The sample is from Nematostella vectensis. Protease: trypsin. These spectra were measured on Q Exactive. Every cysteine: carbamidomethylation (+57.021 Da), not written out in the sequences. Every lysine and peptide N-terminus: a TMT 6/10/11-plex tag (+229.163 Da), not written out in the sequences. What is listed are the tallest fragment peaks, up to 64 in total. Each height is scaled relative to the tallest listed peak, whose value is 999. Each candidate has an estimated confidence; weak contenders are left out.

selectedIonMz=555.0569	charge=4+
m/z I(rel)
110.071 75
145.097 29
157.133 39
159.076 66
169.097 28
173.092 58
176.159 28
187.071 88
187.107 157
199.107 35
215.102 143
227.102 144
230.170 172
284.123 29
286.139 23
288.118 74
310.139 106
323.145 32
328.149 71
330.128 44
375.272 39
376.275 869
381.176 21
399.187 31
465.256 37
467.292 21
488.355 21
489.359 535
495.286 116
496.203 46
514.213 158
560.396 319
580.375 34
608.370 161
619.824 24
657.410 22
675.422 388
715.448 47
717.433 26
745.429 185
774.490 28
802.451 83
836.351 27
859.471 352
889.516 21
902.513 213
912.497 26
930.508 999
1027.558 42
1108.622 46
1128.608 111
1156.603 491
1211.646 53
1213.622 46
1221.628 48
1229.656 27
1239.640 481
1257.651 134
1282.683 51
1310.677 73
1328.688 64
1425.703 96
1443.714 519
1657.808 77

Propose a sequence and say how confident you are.
1. QHLHGGAPETADVDALK (99%)

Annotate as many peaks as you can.
110.071: imm. H, 145.097: int(TA-28), 159.076: int(AD-28), 169.097: int(AP), 173.092: int(TA), 187.071: int(AD), 187.107: int(DV-28), 199.107: int(PE-28), 215.102: int(DV), 227.102: int(PE), 230.170: tag ion, 286.139: int(ADV), 288.118: int(TAD), 310.139: int(PET-18), 323.145: int(HGGA), 328.149: int(PET), 330.128: int(DVD), 376.275: y1, 399.187: int(APET), 467.292: a2, 489.359: y2, 495.286: b2, 514.213: int(PETAD), 560.396: y3, 580.375: a3, 608.370: b3, 657.410: y4-18, 675.422: y4, 717.433: a4, 745.429: b4, 774.490: y5, 802.451: b5, 859.471: b6, 889.516: y6, 902.513: a7, 912.497: b7-18, 930.508: b7, 1027.558: b8, 1128.608: a9, 1156.603: b9, 1229.656: a10, 1239.640: b10-18, 1257.651: b10, 1310.677: b11-18, 1328.688: b11, 1425.703: b12-18, 1443.714: b12, 1657.808: b14

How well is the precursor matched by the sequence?
Error +1.3 ppm vs. calculated m/z 555.0562.

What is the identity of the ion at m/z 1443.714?
m/z 1443.714 is labelled b12, which refers to the first 12 residues (QHLHGGAPETAD), charge 1+.